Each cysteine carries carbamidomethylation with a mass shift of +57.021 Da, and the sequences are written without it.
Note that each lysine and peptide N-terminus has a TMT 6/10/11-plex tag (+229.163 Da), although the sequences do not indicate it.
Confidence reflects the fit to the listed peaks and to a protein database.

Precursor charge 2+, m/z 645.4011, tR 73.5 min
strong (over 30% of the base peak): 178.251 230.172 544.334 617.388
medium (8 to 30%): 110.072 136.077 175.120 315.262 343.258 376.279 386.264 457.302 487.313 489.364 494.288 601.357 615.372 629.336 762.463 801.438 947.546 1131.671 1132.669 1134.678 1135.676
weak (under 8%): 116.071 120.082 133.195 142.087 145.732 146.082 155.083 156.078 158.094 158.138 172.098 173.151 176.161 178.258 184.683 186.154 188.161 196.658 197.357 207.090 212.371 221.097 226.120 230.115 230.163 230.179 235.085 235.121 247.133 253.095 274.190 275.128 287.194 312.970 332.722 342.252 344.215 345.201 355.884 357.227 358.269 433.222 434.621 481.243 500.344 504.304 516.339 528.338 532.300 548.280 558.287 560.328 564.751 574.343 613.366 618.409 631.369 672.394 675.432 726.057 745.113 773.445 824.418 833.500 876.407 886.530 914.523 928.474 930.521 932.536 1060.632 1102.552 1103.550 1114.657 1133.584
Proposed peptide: LNASGELK
Match probability: 99%
Competing matches: none
Molecular formula: C51[13C]8H102N12[15N]2O17; Precursor mass error: +9.3 ppm; Cleavages seen: 7 of 7; Source protein: CTP synthase (pyrG, Q24MK9); Taxon: Desulfitobacterium hafniense; Neutral mass: 1288.788 Da; Residues whose order the peaks leave open: none
Labelled peaks:
- tag ion, 230.172
- y1, 376.279
- b6, 801.438
- b1, 343.258
- y7, 947.546
- b2, 457.302
- y5, 762.463
- a1, 315.262
- y2, 489.364
- b4, 615.372
- a3, 500.344
- b7, 914.523
- a6, 773.445
- y4, 675.432
- y1-18, 358.269
- b5, 672.394
- y6, 833.500
- y7-17, 930.521
- b3, 528.338
- y3, 618.409
- a7, 886.530

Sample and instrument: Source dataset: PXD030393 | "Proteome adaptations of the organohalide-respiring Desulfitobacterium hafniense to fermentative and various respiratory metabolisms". Sample species: Desulfitobacterium hafniense DCB-2. Conditions of this sample: strain: DCB-2; material: cells; extract: OFF-Gel peptide fraction; fraction: 04. The proteins underwent trypsin digestion. MS2 spectra: HCD, acquired on Orbitrap Fusion Lumos.